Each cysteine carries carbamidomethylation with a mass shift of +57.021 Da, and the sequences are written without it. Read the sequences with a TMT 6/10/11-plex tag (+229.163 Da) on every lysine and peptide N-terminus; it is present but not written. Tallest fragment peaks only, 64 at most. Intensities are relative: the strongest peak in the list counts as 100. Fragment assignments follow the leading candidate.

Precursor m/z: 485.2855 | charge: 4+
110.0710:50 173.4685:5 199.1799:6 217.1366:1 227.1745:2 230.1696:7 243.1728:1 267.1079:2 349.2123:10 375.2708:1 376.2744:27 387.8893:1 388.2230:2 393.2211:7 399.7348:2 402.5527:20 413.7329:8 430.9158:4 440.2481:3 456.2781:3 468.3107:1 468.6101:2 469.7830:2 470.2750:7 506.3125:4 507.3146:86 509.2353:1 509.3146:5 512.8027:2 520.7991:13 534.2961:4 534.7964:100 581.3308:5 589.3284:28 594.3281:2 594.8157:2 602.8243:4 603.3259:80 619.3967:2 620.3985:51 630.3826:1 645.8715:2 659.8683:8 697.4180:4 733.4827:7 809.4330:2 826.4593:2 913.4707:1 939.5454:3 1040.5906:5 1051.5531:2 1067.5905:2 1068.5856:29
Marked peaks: b7++ 534.7964; y2 507.3146; b8++ 603.3259; y3 620.3985; imm. H 110.0710; b7 1068.5856; y1 376.2744; b8+++ 402.5527; b4++ 349.2123; b9++ 659.8683; b5++ 413.7329; cleaved tag 230.1696; b6++ 470.2750; y4 733.4827; internal-LI-CO 199.1799; a7 1040.5906; b4 697.4180; b9+++ 440.2481; b6 939.5454; b5 826.4593; b8-NH3++ 594.8157; internal-LI 227.1745; b5-NH3 809.4330; internal-EH 267.1079; b7-NH3 1051.5531; internal-EIEH 509.2353; b2++ 243.1728; b2-NH3 468.3107
Likeliest peptide: VRPDEIEHLIMK
Reliability: very high
Modifications: only the fixed ones | Calculated monoisotopic mass: 1937.1174 Da | Precursor error: -2.3 ppm | Bond coverage: 9 of 11 | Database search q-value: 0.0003 | Species: Chaetomium thermophilum

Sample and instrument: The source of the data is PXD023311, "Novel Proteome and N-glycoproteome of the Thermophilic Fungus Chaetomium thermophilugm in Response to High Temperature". Source organism: Thermochaetoides thermophila. The sample: strain: CGMCC 3.17990; material: mycelium; medium: CCM medium; time: 3 days growth; temperature: 30, 50 and 55 °C mixed in one TMT set; fraction: 7. The digestion used trypsin. Which instrument and fragmentation? Q Exactive Plus and HCD.